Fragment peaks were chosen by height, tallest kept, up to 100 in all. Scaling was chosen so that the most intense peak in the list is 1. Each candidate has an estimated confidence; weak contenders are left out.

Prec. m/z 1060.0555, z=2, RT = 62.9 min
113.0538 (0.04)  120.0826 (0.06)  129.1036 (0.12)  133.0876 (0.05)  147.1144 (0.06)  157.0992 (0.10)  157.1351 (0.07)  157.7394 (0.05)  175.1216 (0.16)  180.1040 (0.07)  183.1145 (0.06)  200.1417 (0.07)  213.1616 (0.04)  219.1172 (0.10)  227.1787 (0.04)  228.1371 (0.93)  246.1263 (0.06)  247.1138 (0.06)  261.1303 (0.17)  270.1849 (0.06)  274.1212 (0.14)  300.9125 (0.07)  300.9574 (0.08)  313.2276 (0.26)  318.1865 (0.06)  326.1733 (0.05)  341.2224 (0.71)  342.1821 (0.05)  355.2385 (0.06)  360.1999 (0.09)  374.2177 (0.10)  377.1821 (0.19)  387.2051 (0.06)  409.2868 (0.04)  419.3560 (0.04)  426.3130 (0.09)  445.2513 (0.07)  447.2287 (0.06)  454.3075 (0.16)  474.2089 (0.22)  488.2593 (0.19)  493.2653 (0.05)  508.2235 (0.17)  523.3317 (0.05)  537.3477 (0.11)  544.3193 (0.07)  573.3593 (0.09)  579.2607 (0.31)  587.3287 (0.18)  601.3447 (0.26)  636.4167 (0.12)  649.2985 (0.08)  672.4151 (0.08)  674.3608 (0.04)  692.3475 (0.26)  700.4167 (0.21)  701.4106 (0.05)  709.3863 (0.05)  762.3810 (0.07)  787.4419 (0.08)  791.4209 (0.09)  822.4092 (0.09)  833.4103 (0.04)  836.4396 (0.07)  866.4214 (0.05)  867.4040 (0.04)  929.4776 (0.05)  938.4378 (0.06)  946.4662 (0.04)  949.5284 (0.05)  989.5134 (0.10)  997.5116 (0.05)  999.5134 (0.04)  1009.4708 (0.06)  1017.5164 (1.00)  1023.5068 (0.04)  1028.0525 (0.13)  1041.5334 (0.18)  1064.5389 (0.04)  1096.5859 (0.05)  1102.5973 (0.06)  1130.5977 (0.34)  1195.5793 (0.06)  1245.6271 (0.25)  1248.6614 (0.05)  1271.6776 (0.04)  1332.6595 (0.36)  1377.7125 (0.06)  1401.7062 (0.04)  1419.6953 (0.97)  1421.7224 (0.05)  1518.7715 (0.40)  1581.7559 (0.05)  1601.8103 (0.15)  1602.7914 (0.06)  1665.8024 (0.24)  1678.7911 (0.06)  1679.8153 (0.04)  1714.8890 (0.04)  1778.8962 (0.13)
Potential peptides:
1. GVAIIM[Oxidation]VSSDLPEVLAMSDR (99%)
Formula: C90H155N23O31S2
Calculated mass: 2118.0701 Da
Error: +12.4 ppm
Intensity explained: 72%
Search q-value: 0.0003
Measured neutral mass: 2118.096 Da
Labelled peaks: a2 (129.10), b2 (157.10), y1 (175.12), a3 (200.14), VL internal (213.16), M[Oxidation]V-CO internal (219.12), II internal (227.18), b3 (228.14), M[Oxidation]V internal (247.11), IM[Oxidation] internal (261.13), a4 (313.23), DLP internal (326.17), b4 (341.22), IM[Oxidation]V internal (360.20), IIM[Oxidation] internal (374.22), y3 (377.18), a5 (426.31), AIIM[Oxidation] internal (445.25), b5 (454.31), y4 (508.22), b6-CH4SO (537.35), y5 (579.26), b6 (601.34), b7-CH4SO (636.42), a7 (672.42), y6 (692.35), b7 (700.42), b8 (787.44), y7 (791.42), y15²⁺ (833.41), b10 (989.51), y9-H2O (999.51), y9 (1017.52), precursor-CH4SO²⁺ (1028.05), b11 (1102.60), y10 (1130.60), y11 (1245.63), y12 (1332.66), y13 (1419.70), y14 (1518.77), y15-CH4SO (1601.81), y15 (1665.80), y16-CH4SO (1714.89), y16 (1778.90)

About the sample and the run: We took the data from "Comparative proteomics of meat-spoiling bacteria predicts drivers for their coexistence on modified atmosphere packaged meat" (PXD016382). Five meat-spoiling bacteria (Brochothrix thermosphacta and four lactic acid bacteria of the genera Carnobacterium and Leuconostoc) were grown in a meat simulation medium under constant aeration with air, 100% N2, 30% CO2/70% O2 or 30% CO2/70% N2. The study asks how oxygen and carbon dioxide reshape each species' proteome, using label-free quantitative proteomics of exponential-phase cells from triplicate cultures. Digestion was done with trypsin. For these measurements the instrument was Q Exactive HF-X and fragmentation was done by HCD.